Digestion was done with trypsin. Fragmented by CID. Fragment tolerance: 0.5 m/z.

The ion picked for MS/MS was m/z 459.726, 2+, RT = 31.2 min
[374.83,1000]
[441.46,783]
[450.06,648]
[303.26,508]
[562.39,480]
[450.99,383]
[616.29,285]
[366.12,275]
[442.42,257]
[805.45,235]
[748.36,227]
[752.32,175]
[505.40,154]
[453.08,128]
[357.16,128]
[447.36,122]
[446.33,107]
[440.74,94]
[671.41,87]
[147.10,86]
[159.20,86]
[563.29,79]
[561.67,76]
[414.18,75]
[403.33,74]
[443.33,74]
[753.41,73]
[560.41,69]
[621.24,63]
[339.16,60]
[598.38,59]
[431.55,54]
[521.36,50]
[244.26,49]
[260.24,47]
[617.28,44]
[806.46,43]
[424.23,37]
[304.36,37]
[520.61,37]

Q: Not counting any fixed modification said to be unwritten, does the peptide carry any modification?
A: Nope.

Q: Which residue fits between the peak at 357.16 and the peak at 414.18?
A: With a residue mass of 57.02, glycine (G) matches the gap of 57.02.

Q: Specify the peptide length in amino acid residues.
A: The peptide has 8 residues.

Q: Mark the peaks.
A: 159.20 is immonium W, 303.26 is y2, 339.16 is b3-H2O, 357.16 is b3, 374.83 is y6^2, 403.33 is y7^2, 414.18 is b4, 505.40 is y4, 562.39 is y5, 563.29 is y5 iso1, 598.38 is b6-H2O, 616.29 is b6, 617.28 is b6 iso1, 748.36 is y6, 805.45 is y7, 806.46 is y7 iso1

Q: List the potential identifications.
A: IGWGSDQR
P(correct): 98%